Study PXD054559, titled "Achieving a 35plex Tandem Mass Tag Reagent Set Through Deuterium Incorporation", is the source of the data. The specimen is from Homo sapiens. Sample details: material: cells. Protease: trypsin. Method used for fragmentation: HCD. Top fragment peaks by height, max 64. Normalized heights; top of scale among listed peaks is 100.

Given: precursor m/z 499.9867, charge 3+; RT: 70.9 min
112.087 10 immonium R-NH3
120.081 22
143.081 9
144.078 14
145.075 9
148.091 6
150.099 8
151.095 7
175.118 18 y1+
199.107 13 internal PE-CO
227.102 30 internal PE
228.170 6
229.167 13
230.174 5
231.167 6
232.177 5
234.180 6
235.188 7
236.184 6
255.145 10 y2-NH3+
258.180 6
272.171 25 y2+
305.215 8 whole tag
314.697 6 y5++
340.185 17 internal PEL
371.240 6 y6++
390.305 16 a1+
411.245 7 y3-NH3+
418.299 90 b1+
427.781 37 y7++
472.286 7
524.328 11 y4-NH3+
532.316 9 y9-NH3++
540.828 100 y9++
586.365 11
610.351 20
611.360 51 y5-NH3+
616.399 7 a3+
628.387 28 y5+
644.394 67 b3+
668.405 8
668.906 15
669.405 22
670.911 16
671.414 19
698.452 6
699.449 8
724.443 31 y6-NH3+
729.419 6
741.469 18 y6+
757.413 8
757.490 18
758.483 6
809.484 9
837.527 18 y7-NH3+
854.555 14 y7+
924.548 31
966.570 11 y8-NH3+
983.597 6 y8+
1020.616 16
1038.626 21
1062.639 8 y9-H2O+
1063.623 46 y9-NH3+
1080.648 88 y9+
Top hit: [+304.2071]-IPELLSLRPR
Reliability: very strong, 99%
Also possible: n/a
Modifications: a TMTpro tag on the N-terminus | Formula: C62[13C]7H121N17[15N]2O17 | Mass error: +1.3 ppm | Protein's organism: Homo sapiens | Neutral mass: 1496.938 Da